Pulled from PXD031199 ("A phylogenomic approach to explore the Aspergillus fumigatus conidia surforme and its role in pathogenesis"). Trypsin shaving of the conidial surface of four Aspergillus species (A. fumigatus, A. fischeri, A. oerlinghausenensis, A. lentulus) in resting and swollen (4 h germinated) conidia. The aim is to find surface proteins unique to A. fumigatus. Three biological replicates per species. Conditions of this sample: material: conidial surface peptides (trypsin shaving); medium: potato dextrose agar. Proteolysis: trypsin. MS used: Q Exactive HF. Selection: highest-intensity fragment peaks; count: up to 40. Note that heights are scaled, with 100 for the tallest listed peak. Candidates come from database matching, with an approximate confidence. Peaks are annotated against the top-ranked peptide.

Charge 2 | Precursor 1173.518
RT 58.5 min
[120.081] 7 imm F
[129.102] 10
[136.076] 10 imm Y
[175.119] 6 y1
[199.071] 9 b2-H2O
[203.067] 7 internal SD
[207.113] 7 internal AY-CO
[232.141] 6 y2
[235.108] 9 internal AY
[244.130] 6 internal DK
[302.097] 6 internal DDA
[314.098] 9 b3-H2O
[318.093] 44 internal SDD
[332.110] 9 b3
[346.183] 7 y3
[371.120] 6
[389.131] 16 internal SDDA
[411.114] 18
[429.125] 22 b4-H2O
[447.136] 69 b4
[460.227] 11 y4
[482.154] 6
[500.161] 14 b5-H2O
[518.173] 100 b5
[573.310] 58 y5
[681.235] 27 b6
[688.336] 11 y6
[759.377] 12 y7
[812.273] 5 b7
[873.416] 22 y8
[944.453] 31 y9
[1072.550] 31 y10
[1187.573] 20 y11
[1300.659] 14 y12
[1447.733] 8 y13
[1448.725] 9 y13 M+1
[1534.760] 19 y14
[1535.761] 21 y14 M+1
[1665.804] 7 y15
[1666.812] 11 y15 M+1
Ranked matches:
1. [Acetyl]-SSDDAYMSFLDKANADLNNGR 0.99
Modifications: acetylation on the N-terminus
Cleavages seen: 18 of 20
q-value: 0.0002
Measured neutral mass: 2345.021 Da
Residues whose order the peaks leave open: S1-D3